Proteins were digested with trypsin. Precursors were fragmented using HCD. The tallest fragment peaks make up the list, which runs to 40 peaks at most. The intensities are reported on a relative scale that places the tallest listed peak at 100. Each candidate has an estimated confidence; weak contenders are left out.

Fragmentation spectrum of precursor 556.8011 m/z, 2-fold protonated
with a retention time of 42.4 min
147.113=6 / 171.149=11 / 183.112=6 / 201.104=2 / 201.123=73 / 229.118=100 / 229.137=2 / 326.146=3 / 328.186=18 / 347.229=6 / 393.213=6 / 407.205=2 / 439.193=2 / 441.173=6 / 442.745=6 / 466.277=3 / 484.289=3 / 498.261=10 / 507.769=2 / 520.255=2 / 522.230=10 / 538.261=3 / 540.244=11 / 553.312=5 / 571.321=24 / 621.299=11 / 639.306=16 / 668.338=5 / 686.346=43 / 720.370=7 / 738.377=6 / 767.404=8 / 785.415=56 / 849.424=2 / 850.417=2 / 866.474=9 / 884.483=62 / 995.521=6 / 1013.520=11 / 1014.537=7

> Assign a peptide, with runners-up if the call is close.
1. VEVVDSHTVK, near certain, 99%

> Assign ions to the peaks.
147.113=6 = y1 / 171.149=11 = none / 183.112=6 = none / 201.104=2 = none / 201.123=73 = a2 / 229.118=100 = b2 / 229.137=2 = none / 326.146=3 = internal SHT / 328.186=18 = b3 / 347.229=6 = y3 / 393.213=6 = y7(2+) / 407.205=2 = none / 439.193=2 = internal VDSH / 441.173=6 = internal DSHT / 442.745=6 = y8(2+) / 466.277=3 = y4-H2O / 484.289=3 = y4 / 498.261=10 = y9-H2O(2+) / 507.769=2 = none / 520.255=2 = none / 522.230=10 = none / 538.261=3 = none / 540.244=11 = none / 553.312=5 = y5-H2O / 571.321=24 = y5 / 621.299=11 = none / 639.306=16 = none / 668.338=5 = y6-H2O / 686.346=43 = y6 / 720.370=7 = none / 738.377=6 = none / 767.404=8 = y7-H2O / 785.415=56 = y7 / 849.424=2 = none / 850.417=2 = none / 866.474=9 = y8-H2O / 884.483=62 = y8 / 995.521=6 = y9-H2O / 1013.520=11 = y9 / 1014.537=7 = none